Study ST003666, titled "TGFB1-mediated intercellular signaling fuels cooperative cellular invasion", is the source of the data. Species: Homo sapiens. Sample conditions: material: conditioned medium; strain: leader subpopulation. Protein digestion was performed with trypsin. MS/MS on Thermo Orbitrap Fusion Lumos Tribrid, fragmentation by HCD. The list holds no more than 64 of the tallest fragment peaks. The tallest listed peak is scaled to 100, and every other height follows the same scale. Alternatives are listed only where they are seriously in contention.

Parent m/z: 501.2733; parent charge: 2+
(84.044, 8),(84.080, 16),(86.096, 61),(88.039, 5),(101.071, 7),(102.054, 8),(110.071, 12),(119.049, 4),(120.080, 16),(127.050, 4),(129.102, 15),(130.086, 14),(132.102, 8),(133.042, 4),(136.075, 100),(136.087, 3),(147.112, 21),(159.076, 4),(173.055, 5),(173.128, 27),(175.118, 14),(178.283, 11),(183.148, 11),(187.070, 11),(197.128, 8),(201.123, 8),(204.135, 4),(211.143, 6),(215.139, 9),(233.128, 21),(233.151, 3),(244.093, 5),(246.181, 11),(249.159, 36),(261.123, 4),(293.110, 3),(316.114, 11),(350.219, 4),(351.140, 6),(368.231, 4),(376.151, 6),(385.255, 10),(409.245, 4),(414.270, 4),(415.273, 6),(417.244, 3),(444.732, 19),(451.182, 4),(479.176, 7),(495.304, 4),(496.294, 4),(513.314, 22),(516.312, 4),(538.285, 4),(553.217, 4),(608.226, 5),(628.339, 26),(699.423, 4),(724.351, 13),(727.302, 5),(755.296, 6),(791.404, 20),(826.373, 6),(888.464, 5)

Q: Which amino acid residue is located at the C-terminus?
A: R (arginine).

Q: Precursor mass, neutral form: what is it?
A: 1000.532 Da, calculated as (m/z − 1.00728) × 2.

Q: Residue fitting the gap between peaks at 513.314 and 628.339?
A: The spacing of 115.025 matches aspartate (D), whose residue mass is 115.027.

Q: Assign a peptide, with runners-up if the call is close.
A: {"LPYDQPLR": 0.99}

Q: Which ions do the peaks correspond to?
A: 84.044 [Q-NH3 immonium], 86.096 [L/I immonium], 88.039 [D immonium], 101.071 [Q immonium], 136.075 [Y immonium], 175.118 [y1], 183.148 [a2], 211.143 [b2], 233.128 [PY-CO internal], 244.093 [DQ internal], 261.123 [PY internal], 368.231 [y3-NH3], 376.151 [PYD internal], 385.255 [y3], 444.732 [y7++], 495.304 [y4-H2O], 513.314 [y4], 628.339 [y5], 791.404 [y6], 888.464 [y7]

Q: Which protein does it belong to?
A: Probable serine carboxypeptidase CPVL (CPVL, Q9H3G5), residues 450 to 457.

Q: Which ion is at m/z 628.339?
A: m/z 628.339, ion y5, the last 5 residues (DQPLR), charge 1+.

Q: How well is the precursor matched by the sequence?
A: By calculation the m/z is 501.2744, which means an error of -2.1 ppm.